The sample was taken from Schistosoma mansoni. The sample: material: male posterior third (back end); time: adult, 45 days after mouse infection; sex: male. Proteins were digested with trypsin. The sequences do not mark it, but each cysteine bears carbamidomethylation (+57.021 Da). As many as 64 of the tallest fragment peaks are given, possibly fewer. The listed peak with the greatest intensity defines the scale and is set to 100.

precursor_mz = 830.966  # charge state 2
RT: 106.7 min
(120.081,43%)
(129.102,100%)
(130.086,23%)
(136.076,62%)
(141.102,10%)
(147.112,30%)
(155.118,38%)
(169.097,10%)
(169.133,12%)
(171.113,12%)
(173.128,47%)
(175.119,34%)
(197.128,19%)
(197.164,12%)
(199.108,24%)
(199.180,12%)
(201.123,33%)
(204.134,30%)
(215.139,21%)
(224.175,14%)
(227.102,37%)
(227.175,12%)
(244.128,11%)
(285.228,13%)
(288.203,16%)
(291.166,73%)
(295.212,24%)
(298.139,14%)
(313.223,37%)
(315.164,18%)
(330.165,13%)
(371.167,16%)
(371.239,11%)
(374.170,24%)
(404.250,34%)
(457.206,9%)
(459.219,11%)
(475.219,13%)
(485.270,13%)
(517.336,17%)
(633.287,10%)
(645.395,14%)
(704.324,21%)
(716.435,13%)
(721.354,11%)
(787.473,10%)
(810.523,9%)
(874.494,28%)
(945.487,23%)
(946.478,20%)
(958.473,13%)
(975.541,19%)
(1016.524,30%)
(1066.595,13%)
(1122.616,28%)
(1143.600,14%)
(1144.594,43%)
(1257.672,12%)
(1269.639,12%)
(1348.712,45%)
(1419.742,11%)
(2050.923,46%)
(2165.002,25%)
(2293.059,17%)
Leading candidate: KLAPEFTSAAQIISGK (secure)
Modifications: none | Formula: C75H125N19O23 | Share of listed intensity explained: 64% | Bond coverage: 13 of 15 | Measured neutral mass: 1659.917 Da
Peak labels:
129.102	y(1)-H2O
291.166	y(3)
173.128	int. IS-CO
1348.712	y(13)
120.081	imm. F
1144.594	b(11)
227.102	int. PE
313.223	b(3)
404.250	y(4)
201.123	int. IS
204.134	y(2)
1016.524	b(10)
147.112	y(1)
1122.616	y(11)
874.494	y(9)
374.170	int. PEF
199.108	int. PE-CO
295.212	b(3)-H2O
130.086	y(1)-NH3
945.487	b(9)
975.541	y(10)
517.336	y(5)
224.175	b(2)-H2O
645.395	y(6)
298.139	int. APE
285.228	a(3)
716.435	y(7)
475.219	int. PEFT
227.175	int. II
199.180	int. II-CO
1257.672	b(12)
1419.742	y(14)
787.473	y(8)
169.097	int. AP
141.102	int. AP-CO
633.287	int. PEFTSA